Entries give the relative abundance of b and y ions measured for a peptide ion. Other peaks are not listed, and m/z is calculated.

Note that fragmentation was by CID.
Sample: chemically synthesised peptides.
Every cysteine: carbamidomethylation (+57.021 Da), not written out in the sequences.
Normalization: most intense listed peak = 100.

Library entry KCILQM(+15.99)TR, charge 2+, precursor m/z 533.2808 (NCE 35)
[175.119:3] y1;
[258.154:1] b4^2;
[276.134:5] y4^2;
[276.167:5] y2;
[289.133:8] b2;
[332.676:1] y5^2;
[389.218:1] y6^2;
[395.701:1] b6^2;
[402.217:5] b3;
[423.202:7] y3;
[469.233:33] y7^2;
[515.301:18] b4;
[551.261:23] y4;
[643.360:3] b5;
[664.345:41] y5;
[777.429:44] y6;
[790.395:3] b6;
[891.443:6] b7;
[937.459:100] y7

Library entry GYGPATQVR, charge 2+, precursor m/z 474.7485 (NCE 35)
[175.119:3] y1;
[221.092:11] b2;
[252.150:1] y4^2;
[274.187:6] y2;
[278.114:9] b3;
[287.669:1] y5^2;
[336.195:42] y6^2;
[364.706:100] y7^2;
[375.166:1] b4;
[402.246:9] y3;
[446.203:8] b5;
[446.238:8] y8^2;
[503.294:13] y4;
[547.251:4] b6;
[574.331:8] y5;
[671.383:18] y6;
[675.310:2] b7;
[728.405:42] y7;
[774.378:3] b8

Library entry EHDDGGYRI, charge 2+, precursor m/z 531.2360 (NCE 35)
[249.085:50] b4^2;
[267.109:33] b2;
[283.158:1] y5^2;
[288.203:8] y2;
[306.106:1] b6^2;
[382.136:25] b3;
[398.185:1] y7^2;
[451.266:5] y3;
[465.689:45] b8^2;
[466.715:39] y8^2;
[497.163:16] b4;
[508.288:30] y4;
[554.184:3] b5;
[565.309:47] y5;
[611.206:1] b6;
[680.336:63] y6;
[774.269:2] b7;
[795.363:100] y7;
[930.370:1] b8

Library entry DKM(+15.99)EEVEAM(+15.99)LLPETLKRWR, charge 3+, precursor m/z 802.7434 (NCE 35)
[244.129:6] b2;
[259.153:2] y3^2;
[323.201:2] y4^2;
[325.129:2] b5^2;
[361.198:3] y2;
[391.165:3] b3;
[430.267:7] y6^2;
[439.184:2] b7^2;
[474.703:2] b8^2;
[517.299:3] y3;
[520.207:5] b4;
[543.314:16] y8^2;
[548.220:4] b9^2;
[599.856:9] y9^2;
[604.762:3] b10^2;
[645.394:4] y4;
[649.250:8] b5;
[656.398:17] y10^2;
[661.304:4] b11^2;
[729.916:15] y11^2;
[748.318:13] b6;
[758.478:27] y5;
[765.435:58] y12^2;
[774.352:12] b13^2;
[829.956:50] y13^2;
[859.526:8] y6;
[877.361:10] b7;
[879.490:66] y14^2;
[881.418:5] b15^2;
[944.011:58] y15^2;
[945.465:26] b16^2;
[948.398:8] b8;
[988.569:4] y7;
[1008.533:92] y16^2;
[1023.516:4] b17^2;
[1082.050:100] y17^2;
[1085.621:10] y8;
[1095.433:4] b9;
[1116.556:12] b18^2;
[1198.705:1] y9;
[1208.517:2] b10;
[1311.790:1] y10;
[1321.601:3] b11;
[1418.654:1] b12;
[1458.825:1] y11;
[1529.862:1] y12;
[1547.697:1] b13;
[1648.745:1] b14;
[1658.905:1] y13;
[1761.828:1] b15

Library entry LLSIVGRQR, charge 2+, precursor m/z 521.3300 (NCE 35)
[175.119:27] y1;
[227.175:45] b2;
[258.654:5] y4^2;
[303.178:26] y2;
[308.188:15] y5^2;
[314.207:40] b3;
[364.730:19] y6^2;
[370.245:2] b7^2;
[408.246:100] y7^2;
[427.292:9] b4;
[434.274:3] b8^2;
[459.279:16] y3;
[464.788:49] y8^2;
[516.300:17] y4;
[526.360:1] b5;
[583.381:3] b6;
[615.369:41] y5;
[728.453:11] y6;
[739.482:33] b7;
[815.485:35] y7;
[867.541:56] b8;
[928.569:2] y8

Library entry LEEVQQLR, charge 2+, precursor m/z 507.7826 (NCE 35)
[175.119:6] y1;
[243.134:38] b2;
[272.664:1] y4^2;
[288.203:12] y2;
[322.198:1] y5^2;
[372.177:16] b3;
[386.719:4] y6^2;
[416.262:22] y3;
[451.241:4] y7^2;
[471.245:19] b4;
[544.320:42] y4;
[599.304:8] b5;
[643.389:30] y5;
[727.362:7] b6;
[772.431:100] y6;
[840.446:11] b7;
[901.474:5] y7

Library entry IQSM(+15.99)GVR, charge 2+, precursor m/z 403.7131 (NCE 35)
[175.119:7] y1;
[242.150:36] b2;
[274.187:3] y2;
[283.142:1] y5^2;
[329.182:4] b3;
[331.209:4] y3;
[347.171:17] y6^2;
[476.217:2] b4;
[478.244:5] y4;
[533.239:2] b5;
[565.276:100] y5;
[632.307:3] b6;
[693.335:8] y6

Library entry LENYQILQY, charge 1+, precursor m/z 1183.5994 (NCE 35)
[357.177:3] b3;
[423.224:1] y3;
[520.240:4] b4;
[536.308:2] y4;
[648.299:23] b5;
[664.366:7] y5;
[761.383:71] b6;
[827.430:5] y6;
[874.467:63] b7;
[941.473:6] y7;
[1002.525:100] b8;
[1070.515:1] y8

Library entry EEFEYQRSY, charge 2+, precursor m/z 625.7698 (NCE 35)
[182.081:5] y1;
[259.092:12] b2;
[269.113:21] y2;
[277.140:40] y4^2;
[358.672:1] y5^2;
[406.161:7] b3;
[423.193:1] y6^2;
[425.214:80] y3;
[491.717:3] b7^2;
[496.727:37] y7^2;
[535.203:30] b4;
[535.233:30] b8^2;
[553.273:76] y4;
[561.249:1] y8^2;
[698.267:9] b5;
[716.336:100] y5;
[826.325:9] b6;
[845.379:30] y6;
[982.427:15] b7;
[992.447:32] y7;
[1069.458:6] b8;
[1121.490:1] y8